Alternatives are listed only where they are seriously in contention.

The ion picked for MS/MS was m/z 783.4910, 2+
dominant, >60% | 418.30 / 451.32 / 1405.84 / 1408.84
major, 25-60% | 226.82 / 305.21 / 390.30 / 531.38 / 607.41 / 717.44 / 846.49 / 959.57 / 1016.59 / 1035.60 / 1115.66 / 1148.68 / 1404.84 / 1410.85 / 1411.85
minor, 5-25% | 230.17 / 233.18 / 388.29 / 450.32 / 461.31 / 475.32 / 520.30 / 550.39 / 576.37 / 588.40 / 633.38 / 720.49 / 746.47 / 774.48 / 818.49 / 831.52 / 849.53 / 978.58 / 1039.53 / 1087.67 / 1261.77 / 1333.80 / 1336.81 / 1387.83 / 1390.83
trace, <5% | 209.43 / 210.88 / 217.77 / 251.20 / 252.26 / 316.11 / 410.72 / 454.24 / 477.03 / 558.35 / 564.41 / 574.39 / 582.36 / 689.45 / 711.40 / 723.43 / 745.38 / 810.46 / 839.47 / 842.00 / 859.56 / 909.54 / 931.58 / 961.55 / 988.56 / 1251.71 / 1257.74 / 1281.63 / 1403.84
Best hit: [TMTpro]-IIGEQ[Deamidated]LGVK[TMTpro], probability 99%
Mods: a TMTpro tag on the N-terminus, deamidation on Q5 and a TMTpro tag on K9
Chemical formula: C59[13C]14H126N12[15N]4O20
Calculated mass: 1564.9685 Da
Precursor error: -0.7 ppm
Matched intensity: 56%
Bonds covered: 8 of 8
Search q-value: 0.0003
Measured neutral mass: 1564.967 Da
Order not shown by the fragments: none
Peak annotations: 305.21 [tag ion] | 316.11 [internal GEQ[Deamidated]] | 390.30 [a1] | 418.30 [b1] | 451.32 [y1] | 531.38 [b2] | 550.39 [y2] | 588.40 [b3] | 607.41 [y3] | 689.45 [a4] | 717.44 [b4] | 720.49 [y4] | 774.48 [precursor-18(2+)] | 818.49 [a5] | 846.49 [b5] | 849.53 [y5] | 931.58 [a6] | 959.57 [b6] | 961.55 [y6-17] | 978.58 [y6] | 1016.59 [b7] | 1035.60 [y7] | 1087.67 [a8] | 1115.66 [b8] | 1148.68 [y8]

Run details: The digestion used trypsin. Data were collected on Orbitrap Fusion Lumos.